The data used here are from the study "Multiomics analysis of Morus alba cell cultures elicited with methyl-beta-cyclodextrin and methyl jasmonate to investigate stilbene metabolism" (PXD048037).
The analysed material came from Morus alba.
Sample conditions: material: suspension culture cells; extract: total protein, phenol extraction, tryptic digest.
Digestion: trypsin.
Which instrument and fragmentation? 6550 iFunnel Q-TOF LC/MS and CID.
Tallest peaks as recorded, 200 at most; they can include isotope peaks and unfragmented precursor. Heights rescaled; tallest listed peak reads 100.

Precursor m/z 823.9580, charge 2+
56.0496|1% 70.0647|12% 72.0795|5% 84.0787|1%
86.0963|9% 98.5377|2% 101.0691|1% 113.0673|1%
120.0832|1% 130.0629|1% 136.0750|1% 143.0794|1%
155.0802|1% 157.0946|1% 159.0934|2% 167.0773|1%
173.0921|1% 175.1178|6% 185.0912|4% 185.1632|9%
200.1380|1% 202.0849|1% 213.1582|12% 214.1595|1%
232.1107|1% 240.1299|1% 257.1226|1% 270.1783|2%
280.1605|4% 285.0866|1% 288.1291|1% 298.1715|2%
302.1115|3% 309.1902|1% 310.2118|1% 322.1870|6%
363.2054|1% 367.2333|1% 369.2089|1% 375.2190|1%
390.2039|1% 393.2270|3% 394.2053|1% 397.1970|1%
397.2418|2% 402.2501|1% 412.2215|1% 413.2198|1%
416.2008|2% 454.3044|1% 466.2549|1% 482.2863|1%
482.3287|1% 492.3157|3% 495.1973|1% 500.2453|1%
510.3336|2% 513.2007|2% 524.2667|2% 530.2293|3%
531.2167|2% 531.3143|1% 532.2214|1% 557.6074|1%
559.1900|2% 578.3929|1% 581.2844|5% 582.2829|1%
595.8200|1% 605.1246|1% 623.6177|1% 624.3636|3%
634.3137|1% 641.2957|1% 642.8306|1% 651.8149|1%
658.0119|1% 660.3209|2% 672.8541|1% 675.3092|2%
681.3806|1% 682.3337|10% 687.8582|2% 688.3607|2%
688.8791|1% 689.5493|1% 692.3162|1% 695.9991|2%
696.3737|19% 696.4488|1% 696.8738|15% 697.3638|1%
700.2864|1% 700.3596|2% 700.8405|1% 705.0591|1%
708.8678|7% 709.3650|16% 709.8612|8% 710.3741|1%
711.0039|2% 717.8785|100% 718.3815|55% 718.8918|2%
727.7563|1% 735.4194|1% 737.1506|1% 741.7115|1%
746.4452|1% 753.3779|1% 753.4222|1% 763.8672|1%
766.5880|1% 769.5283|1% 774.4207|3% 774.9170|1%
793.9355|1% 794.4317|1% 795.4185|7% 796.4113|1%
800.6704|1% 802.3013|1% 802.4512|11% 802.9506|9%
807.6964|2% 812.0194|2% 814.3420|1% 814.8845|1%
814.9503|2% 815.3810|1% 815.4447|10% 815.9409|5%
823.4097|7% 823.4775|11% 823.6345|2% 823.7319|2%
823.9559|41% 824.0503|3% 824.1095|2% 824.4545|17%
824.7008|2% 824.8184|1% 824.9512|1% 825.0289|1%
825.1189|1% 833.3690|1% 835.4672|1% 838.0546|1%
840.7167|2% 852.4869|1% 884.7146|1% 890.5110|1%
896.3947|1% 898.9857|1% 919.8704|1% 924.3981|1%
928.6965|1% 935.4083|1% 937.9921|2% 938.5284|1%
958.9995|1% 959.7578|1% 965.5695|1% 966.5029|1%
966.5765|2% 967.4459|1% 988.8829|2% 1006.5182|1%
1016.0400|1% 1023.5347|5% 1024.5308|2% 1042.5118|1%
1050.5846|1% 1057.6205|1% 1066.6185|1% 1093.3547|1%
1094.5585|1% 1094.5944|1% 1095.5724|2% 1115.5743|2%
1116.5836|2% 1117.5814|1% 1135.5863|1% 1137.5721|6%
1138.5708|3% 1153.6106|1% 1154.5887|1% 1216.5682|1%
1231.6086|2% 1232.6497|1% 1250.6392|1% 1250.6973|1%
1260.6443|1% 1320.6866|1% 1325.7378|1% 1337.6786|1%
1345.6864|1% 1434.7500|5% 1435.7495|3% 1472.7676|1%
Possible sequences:
- VLPSLNGK(+43.01)LTGMAFR | highly likely
Precursor mass error: +2.5 ppm
Backbone bonds with an ion: 14 of 14
Neutral mass: 1645.901 Da
Peak identities: y(1) 175.1178 | y(2) 322.1870 | y(3) 393.2270 | y(4) 524.2667 | y(5) 581.2844 | y(6) 682.3337 | y(7) 795.4185 | y(8) 966.5029 | y(9) 1023.5347 | y(10) 1137.5721 | y(11) 1250.6392 | y(12) 1337.6786 | y(13) 1434.7500 | y(13)++ 717.8785 | y(14)++ 774.4207 | b(2) 213.1582 | b(3) 310.2118 | b(4) 397.2418 | b(5) 510.3336 | b(6) 624.3636 | b(7) 681.3806 | b(8) 852.4869 | b(9) 965.5695 | b(10) 1066.6185 | b(13) 1325.7378 | b(14) 1472.7676 | y(9)-NH3 1006.5182 | y(11)-H2O 1232.6497 | y(12)-NH3 1320.6866 | y(13)-H2O++ 708.8678 | y(13)-NH3++ 709.3650 | b(5)-H2O 492.3157 | b(8)-NH3 835.4672 | a(2) 185.1632 | a(5) 482.3287 | precursor-H2O++ 814.9503 | precursor-NH3++ 815.4447 | precursor++ 823.9559 | internal PS-CO 157.0946 | internal PS 185.0912 | imm(P) 70.0647 | imm(V) 72.0795 | imm(L/I) 86.0963 | imm(F) 120.0832 | b(2) isotope 214.1595 | y(5) isotope 582.2829 | y(13)-NH3++ isotope 709.8612 | y(13)++ isotope 718.3815 | y(14)++ isotope 774.9170 | precursor-NH3++ isotope 815.9409 | precursor++ isotope 824.4545 | precursor++ 2nd isotope 824.9512 | y(9) isotope 1024.5308 | y(10) isotope 1138.5708 | y(13) isotope 1435.7495